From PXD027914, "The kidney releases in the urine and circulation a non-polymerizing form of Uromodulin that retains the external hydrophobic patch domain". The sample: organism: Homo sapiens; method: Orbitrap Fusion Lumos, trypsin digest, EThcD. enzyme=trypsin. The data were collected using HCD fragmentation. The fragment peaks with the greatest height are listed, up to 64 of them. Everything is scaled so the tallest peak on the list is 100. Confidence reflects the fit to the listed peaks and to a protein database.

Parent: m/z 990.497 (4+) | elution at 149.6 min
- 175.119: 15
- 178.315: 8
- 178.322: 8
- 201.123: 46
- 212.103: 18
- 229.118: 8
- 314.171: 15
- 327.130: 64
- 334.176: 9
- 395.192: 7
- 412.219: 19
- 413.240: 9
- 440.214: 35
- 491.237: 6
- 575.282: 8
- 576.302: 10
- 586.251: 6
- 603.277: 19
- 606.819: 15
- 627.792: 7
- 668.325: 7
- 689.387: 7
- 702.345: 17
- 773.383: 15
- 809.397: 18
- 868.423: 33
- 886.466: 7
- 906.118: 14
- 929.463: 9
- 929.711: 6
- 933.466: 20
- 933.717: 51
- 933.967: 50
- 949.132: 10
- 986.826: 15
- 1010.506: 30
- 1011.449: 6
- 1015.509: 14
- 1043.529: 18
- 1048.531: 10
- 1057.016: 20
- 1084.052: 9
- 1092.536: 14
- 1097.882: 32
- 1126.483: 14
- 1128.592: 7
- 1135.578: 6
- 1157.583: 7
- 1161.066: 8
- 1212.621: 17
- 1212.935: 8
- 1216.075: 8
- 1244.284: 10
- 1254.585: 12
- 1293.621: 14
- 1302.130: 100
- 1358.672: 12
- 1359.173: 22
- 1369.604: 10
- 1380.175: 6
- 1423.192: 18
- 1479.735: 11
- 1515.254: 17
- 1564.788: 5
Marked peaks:
y1: 175.119
a2: 201.123
int PN: 212.103
b2: 229.118
int AIE: 314.171
int PND: 327.130
int YVA: 334.176
a4: 412.219
int VAIE: 413.240
b4: 440.214
int PANHA: 491.237
int PNDIY: 603.277
y10++: 627.792
b6: 668.325
int PNDIYV: 702.345
y6: 809.397
y22+++: 868.423
y23+++: 906.118
y32++++: 933.466
y32++++ M+1: 933.717
y32++++ M+2: 933.967
y24+++: 949.132
y25+++: 986.826
y26+++: 1010.506
y8: 1011.449
y27+++: 1043.529
y17++: 1057.016
y18++: 1092.536
y28+++: 1097.882
y9: 1126.483
y29+++: 1135.578
y19++: 1161.066
y32+++: 1244.284
y10: 1254.585
y22-NH3++: 1293.621
y22++: 1302.130
y23++: 1358.672
y23++ M+1: 1359.173
y11: 1369.604
y24++: 1423.192
y25++: 1479.735
y26++: 1515.254
y27++: 1564.788
Best match: DLPNDIYVAIEIPANHAPIKYEIDKDSDC[Carbamidomethyl]LFVDR (99%)
Molecular formula: C177H272N44O57S; Calculated monoisotopic mass: 3957.9459 Da; Bond coverage: 19 of 33; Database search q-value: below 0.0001; Neutral mass: 3957.959 Da; Residues the ladder does not order: D1-L2, P3-N4, P13-N15, P18-I23, S27-D28, C29-D33